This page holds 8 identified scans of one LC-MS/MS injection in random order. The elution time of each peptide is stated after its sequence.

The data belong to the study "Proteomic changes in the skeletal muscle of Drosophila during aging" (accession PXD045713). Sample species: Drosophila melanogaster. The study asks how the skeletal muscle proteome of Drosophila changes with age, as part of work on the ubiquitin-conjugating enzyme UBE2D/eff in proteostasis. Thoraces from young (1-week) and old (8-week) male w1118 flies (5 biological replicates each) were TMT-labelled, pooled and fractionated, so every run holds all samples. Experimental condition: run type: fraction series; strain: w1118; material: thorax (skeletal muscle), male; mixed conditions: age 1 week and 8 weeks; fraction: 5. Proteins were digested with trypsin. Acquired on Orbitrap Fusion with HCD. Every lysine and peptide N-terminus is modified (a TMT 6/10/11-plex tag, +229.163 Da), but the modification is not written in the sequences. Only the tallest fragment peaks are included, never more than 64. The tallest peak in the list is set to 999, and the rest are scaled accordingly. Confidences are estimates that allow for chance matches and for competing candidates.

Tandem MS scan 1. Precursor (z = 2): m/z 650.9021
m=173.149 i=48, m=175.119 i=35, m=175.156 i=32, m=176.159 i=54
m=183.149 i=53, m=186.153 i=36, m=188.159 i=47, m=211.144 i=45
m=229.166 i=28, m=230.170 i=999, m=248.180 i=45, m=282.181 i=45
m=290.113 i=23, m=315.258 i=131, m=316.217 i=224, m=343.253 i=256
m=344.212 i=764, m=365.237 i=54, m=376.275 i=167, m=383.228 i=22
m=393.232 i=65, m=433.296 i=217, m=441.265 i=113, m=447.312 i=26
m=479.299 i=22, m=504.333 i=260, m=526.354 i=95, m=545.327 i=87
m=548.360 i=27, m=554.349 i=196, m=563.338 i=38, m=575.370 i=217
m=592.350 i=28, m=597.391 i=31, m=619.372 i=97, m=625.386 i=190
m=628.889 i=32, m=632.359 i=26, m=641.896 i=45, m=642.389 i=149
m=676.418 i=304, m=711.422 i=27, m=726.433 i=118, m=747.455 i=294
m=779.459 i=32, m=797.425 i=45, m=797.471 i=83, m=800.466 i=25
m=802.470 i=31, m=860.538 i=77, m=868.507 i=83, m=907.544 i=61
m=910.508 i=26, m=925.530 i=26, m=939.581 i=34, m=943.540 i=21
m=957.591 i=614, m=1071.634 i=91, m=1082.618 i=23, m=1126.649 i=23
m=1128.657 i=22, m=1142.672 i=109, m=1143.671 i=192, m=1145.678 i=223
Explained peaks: 376.28 y_1 +K, 433.30 y_2 +G, 504.33 y_3 +A, 575.37 y_4 +A, 676.42 y_5 +T, 747.46 y_6 +A, 860.54 y_7 +L, 957.59 y_8 +P, 479.30 y_8++, 344.21 b_1 +N, 441.27 b_2 +P, 554.35 b_3 +L, 625.39 b_4 +A, 726.43 b_5 +T, 797.47 b_6 +A, 868.51 b_7 +A, 925.53 b_8 +G, 939.58 y_8-H2O, 779.46 b_6-H2O, 316.22 a_1, 526.35 a_3, 597.39 a_4, 641.90 p-H2O++, 642.39 p-NH3++, 183.15 int. PL-CO, 211.14 int. PL, 282.18 int. PLA, 383.23 int. PLAT, 230.17 whole tag
Top candidate: NPLATAAGK [confident]
tR = 49.6 min

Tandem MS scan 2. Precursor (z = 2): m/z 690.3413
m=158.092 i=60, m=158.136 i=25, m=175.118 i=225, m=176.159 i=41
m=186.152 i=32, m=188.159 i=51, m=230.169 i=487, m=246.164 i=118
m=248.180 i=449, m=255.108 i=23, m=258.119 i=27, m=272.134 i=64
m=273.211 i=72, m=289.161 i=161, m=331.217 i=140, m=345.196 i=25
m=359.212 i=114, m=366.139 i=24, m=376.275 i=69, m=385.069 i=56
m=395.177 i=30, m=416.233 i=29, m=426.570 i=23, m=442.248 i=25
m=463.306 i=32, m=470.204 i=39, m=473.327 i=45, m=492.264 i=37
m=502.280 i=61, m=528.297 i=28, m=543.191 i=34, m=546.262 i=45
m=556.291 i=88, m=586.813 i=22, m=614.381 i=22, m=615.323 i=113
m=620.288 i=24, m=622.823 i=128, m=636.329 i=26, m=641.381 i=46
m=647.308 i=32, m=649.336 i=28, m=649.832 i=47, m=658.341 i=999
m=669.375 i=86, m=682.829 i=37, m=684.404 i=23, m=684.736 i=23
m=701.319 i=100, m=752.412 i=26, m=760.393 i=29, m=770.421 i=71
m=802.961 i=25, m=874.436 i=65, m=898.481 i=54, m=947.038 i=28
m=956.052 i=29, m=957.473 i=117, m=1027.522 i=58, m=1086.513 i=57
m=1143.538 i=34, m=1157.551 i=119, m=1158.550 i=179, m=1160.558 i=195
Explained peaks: 175.12 y_1 +R, 289.16 y_2 +N, 546.26 y_4 +QE, 647.31 y_5 +T, 760.39 y_6 +L, 874.44 y_7 +N, 359.21 b_1 +E, 620.29 b_3 +M[Oxidation]N, 158.09 y_1-NH3, 272.13 y_2-NH3, 957.47 y_8-CH4SO, 442.25 b_2-CH4SO, 556.29 b_3-CH4SO, 669.38 b_4-CH4SO, 770.42 b_5-CH4SO, 898.48 b_6-CH4SO, 1027.52 b_7-CH4SO, 331.22 a_1, 658.34 p-CH4SO++, 230.17 whole tag
Top candidate: EM[Oxidation]NLTQENR [confident]
tR = 28.1 min

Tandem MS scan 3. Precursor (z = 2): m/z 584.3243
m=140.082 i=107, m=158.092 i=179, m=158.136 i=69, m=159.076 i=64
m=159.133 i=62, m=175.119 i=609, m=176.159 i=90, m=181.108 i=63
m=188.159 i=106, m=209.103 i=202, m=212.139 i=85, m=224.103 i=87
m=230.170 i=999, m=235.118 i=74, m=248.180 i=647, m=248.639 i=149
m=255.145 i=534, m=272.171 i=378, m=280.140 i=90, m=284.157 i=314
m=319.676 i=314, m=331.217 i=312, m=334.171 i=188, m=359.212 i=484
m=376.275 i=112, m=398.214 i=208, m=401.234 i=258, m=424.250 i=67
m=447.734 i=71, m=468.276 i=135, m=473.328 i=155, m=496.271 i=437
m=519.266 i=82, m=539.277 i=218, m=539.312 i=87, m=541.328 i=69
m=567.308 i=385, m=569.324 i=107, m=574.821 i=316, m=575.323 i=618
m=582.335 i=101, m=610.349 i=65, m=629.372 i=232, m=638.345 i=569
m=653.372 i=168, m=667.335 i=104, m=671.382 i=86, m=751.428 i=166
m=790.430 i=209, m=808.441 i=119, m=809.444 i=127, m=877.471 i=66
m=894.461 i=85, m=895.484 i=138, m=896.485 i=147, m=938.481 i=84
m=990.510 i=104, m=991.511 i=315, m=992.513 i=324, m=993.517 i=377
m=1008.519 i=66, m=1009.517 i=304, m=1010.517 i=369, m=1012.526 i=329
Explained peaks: 175.12 y_1 +R, 629.37 y_5, 424.25 b_2 +GH, 539.28 b_3 +D, 667.34 b_4 +Q, 334.17 b_4++, 894.46 b_6 +LN, 447.73 b_6++, 158.09 y_1-NH3, 575.32 p-H2O++, 230.17 whole tag
Top candidate: GHDQLNVR [fairly confident]
tR = 27.8 min

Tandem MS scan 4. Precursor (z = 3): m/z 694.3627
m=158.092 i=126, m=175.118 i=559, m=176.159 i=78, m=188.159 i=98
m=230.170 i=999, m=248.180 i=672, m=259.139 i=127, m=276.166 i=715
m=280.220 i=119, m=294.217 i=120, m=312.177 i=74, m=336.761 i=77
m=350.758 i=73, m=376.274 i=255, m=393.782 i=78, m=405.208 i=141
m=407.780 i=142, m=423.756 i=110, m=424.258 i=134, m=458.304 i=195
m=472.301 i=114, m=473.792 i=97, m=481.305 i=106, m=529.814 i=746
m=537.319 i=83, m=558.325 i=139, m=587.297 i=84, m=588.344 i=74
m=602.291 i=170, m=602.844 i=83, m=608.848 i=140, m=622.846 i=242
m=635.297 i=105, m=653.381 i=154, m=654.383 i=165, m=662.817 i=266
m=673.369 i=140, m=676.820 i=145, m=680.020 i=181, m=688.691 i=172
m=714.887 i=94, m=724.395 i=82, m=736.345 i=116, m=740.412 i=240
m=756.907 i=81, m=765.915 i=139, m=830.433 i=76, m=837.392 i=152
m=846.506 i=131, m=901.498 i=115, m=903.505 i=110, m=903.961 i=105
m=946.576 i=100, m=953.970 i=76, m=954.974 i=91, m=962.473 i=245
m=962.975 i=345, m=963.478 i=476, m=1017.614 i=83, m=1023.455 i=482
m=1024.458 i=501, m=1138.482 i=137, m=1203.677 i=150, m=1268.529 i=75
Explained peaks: 175.12 y_1 +R, 276.17 y_2 +T, 405.21 y_3 +E, 635.30 y_5 +TE, 736.35 y_6 +T, 837.39 y_7 +T, 1023.46 y_9 +GE, 1138.48 y_10 +D, 294.22 b_1++ +K, 350.76 b_2++ +L, 407.78 b_3++ +N, 472.30 b_4++ +E, 529.81 b_5++ +D, 558.33 b_6++ +G, 622.85 b_7++ +E, 673.37 b_8++ +T, 158.09 y_1-NH3, 259.14 y_2-NH3, 714.89 b_9-H2O++, 688.69 p-NH3+++, 230.17 whole tag, 1024.46 y_9 isotope
Top candidate: KLNEDGETTTEETR [confident]
tR = 28.8 min

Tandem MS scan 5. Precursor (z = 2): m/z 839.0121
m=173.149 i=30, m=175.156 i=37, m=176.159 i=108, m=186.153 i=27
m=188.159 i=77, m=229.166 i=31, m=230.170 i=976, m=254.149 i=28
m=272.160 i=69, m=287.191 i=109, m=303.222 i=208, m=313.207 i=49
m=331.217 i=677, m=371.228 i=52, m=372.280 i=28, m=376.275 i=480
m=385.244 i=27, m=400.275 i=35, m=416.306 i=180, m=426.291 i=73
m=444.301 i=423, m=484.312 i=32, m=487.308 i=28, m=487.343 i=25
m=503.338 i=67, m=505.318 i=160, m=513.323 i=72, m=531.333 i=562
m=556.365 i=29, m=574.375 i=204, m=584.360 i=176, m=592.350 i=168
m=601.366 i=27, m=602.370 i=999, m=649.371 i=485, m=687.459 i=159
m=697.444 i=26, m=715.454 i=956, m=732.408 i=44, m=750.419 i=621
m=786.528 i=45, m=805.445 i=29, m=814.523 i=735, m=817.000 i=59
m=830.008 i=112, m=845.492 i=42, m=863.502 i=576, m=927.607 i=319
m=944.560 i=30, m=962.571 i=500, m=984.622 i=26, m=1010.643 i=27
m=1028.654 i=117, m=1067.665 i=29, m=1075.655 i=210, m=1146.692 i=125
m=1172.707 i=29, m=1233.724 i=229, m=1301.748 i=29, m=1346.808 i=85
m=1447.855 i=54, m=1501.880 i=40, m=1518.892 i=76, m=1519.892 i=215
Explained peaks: 376.28 y_1 +K, 505.32 y_2 +E, 592.35 y_3 +S, 649.37 y_4 +G, 750.42 y_5 +T, 863.50 y_6 +L, 962.57 y_7 +V, 1075.66 y_8 +I, 1146.69 y_9 +A, 1233.72 y_10 +S, 1346.81 y_11 +I, 331.22 b_1 +T, 444.30 b_2 +I, 531.33 b_3 +S, 602.37 b_4 +A, 715.45 b_5 +I, 814.52 b_6 +V, 927.61 b_7 +L, 1028.65 b_8 +T, 1172.71 b_10 +GS, 1301.75 b_11 +E, 487.31 y_2-H2O, 732.41 y_5-H2O, 845.49 y_6-H2O, 944.56 y_7-H2O, 426.29 b_2-H2O, 513.32 b_3-H2O, 584.36 b_4-H2O, 697.44 b_5-H2O, 1010.64 b_8-H2O, 1067.67 b_9-H2O, 303.22 a_1, 416.31 a_2, 503.34 a_3, 574.38 a_4, 687.46 a_5, 786.53 a_6, 830.01 p-H2O++, 254.15 int. ISA-H2O, 272.16 int. ISA, 371.23 int. SAIV, 385.24 int. ISAI, 230.17 whole tag
Top candidate: TISAIVLTGSEK [confident]
tR = 85.7 min

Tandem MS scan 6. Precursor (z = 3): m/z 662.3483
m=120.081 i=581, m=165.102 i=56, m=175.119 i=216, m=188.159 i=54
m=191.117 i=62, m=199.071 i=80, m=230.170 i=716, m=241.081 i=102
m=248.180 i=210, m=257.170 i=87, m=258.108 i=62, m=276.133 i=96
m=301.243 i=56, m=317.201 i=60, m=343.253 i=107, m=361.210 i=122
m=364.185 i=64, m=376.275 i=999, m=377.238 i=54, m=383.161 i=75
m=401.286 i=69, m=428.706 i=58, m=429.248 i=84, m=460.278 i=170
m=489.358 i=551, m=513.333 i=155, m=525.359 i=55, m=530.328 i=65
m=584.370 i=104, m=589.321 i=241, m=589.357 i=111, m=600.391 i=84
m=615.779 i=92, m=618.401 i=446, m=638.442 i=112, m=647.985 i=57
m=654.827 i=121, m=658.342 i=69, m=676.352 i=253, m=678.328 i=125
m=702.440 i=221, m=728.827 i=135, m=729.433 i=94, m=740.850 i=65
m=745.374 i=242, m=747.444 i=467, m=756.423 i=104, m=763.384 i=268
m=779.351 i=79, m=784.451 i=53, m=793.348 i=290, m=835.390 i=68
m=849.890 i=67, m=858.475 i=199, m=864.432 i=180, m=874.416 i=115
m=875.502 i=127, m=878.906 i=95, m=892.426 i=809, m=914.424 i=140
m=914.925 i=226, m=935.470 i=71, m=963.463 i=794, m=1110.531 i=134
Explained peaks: 376.28 y_1 +K, 489.36 y_2 +L, 618.40 y_3 +E, 747.44 y_4 +E, 875.50 y_5 +Q, 361.21 b_1 +M, 460.28 b_2 +V, 589.32 b_3 +E, 676.35 b_4 +S, 763.38 b_5 +S, 892.43 b_6 +E, 963.46 b_7 +A, 1110.53 b_8 +F, 600.39 y_3-H2O, 729.43 y_4-H2O, 858.48 y_5-NH3, 429.25 y_5-H2O++, 658.34 b_4-H2O, 745.37 b_5-H2O, 874.42 b_6-H2O, 864.43 a_6, 935.47 a_7, 258.11 int. QE, 276.13 int. FQ, 120.08 Imm-F, 230.17 whole tag
Top candidate: MVESSEAFQEELK [confident]
tR = 75.2 min

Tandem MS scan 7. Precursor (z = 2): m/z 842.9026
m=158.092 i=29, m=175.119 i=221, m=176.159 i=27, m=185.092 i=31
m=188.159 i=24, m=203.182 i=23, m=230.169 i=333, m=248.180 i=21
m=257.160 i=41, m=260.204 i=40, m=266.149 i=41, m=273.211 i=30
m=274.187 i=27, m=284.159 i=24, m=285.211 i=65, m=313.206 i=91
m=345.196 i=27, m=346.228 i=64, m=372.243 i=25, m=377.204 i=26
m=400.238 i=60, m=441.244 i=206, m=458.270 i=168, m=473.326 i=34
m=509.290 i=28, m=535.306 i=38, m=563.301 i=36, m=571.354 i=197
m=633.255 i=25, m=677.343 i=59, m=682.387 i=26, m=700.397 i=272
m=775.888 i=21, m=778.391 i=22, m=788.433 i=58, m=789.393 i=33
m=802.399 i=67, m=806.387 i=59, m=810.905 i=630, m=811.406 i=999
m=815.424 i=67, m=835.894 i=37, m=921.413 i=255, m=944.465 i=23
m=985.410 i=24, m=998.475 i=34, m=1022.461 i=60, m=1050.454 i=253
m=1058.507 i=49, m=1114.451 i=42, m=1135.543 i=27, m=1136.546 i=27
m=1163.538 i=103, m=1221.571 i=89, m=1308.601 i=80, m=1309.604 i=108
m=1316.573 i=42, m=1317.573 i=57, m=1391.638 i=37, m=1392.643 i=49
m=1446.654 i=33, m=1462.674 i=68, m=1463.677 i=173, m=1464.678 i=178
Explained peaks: 175.12 y_1 +R, 274.19 y_2 +V, 458.27 y_4 +PS, 571.35 y_5 +I, 700.40 y_6 +E, 815.42 y_7 +D, 944.47 y_8 +E, 1058.51 y_9 +N, 1221.57 y_10 +Y, 1308.60 y_11 +S, 377.20 b_1 +M[Oxidation], 985.41 b_6, 1114.45 b_7 +E, 158.09 y_1-NH3, 257.16 y_2-NH3, 441.24 y_4-NH3, 682.39 y_6-H2O, 400.24 b_2-CH4SO, 563.30 b_3-CH4SO, 677.34 b_4-CH4SO, 806.39 b_5-CH4SO, 921.41 b_6-CH4SO, 1050.45 b_7-CH4SO, 1163.54 b_8-CH4SO, 810.91 p-CH4SO++, 266.15 int. PSV-H2O, 284.16 int. PSV, 230.17 whole tag, 811.41 p-CH4SO++ isotope, 1309.60 y_11 isotope
Top candidate: M[Oxidation]SYNEDEIPSVR [confident]
tR = 42.0 min

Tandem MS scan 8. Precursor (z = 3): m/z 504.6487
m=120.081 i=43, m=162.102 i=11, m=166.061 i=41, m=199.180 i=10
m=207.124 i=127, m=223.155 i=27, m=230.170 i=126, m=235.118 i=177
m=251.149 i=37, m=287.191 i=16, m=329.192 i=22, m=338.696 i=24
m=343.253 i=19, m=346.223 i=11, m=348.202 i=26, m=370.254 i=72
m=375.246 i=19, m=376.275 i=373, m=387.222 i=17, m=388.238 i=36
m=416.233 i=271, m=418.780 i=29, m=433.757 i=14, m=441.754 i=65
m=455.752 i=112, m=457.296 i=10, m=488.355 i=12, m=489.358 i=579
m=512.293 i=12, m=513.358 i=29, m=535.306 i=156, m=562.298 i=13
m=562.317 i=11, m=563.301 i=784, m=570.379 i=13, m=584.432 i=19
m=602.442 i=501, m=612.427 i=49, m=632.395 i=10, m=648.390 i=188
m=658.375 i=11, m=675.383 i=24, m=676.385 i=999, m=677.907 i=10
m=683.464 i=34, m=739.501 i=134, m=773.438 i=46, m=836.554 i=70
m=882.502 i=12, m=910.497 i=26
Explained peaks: 376.28 y_1 +K, 489.36 y_2 +I, 602.44 y_3 +L, 739.50 y_4 +H, 370.25 y_4++, 836.55 y_5 +P, 418.78 y_5++, 287.19 b_1 +G, 416.23 b_2 +E, 563.30 b_3 +F, 676.39 b_4 +L, 773.44 b_5 +P, 910.50 b_6 +H, 455.75 b_6++, 512.29 b_7++ +L, 584.43 y_3-H2O, 658.38 b_4-H2O, 388.24 a_2, 535.31 a_3, 648.39 a_4, 882.50 a_6, 207.12 int. PH-CO, 223.16 int. HL-CO, 235.12 int. PH, 251.15 int. HL, 348.20 int. LPH, 120.08 Imm-F, 230.17 whole tag
Top candidate: GEFLPHLIK [confident]
tR = 83.3 min